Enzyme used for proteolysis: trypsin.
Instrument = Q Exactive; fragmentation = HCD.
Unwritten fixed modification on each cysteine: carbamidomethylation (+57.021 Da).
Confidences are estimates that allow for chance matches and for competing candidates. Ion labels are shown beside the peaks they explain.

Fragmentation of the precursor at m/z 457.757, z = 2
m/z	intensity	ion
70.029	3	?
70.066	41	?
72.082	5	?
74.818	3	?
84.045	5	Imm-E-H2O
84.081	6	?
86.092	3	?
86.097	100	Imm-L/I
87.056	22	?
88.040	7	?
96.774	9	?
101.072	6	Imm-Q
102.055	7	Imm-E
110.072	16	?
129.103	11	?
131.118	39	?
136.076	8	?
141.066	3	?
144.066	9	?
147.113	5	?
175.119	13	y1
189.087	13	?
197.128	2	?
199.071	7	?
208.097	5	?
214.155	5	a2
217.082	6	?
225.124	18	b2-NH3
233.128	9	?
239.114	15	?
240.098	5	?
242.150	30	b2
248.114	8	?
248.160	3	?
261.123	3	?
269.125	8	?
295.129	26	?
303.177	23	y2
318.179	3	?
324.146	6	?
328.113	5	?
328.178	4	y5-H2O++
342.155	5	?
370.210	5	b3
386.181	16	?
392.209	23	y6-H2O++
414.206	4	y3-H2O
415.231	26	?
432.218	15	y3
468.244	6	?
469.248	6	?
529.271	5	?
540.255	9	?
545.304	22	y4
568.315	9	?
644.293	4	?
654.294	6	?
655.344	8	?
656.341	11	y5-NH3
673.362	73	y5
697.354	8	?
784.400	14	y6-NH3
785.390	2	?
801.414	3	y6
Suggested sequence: IQQLEQR, probability 0.98
PTMs: none | Calculated monoisotopic mass: 913.4981 Da | Bond coverage: 6 of 6 | Observed mass: 913.499 Da | Residues the ladder does not order: none